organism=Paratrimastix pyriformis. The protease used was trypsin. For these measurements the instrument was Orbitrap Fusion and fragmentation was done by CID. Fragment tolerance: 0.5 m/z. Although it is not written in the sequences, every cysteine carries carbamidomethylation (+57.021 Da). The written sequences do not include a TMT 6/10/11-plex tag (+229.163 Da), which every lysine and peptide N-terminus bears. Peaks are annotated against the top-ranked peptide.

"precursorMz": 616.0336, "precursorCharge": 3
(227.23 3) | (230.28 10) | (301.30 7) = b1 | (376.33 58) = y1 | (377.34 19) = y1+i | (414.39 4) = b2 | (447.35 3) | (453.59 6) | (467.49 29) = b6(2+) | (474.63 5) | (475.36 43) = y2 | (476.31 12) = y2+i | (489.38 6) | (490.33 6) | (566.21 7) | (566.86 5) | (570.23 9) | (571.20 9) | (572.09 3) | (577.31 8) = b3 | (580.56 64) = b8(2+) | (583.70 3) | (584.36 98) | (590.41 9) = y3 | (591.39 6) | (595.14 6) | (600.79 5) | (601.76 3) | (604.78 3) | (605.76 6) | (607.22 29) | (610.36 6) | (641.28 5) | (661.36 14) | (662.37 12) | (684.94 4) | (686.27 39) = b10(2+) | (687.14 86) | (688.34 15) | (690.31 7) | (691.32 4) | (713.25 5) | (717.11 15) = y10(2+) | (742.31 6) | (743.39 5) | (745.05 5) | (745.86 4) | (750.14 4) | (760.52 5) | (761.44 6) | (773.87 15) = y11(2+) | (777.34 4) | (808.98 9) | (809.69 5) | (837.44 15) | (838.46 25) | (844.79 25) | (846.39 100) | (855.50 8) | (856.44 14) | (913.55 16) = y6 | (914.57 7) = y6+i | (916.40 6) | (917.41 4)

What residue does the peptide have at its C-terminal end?
Lysine [K].

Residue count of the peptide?
The peptide is 12 residues long.

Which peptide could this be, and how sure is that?
AIYLSRPEPDVK
Conf.: very high, 99%
Alternatives: none found

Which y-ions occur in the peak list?
y1, y2, y3, y6, y10 and y11.

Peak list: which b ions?
b1, b2, b3, b6, b8 and b10.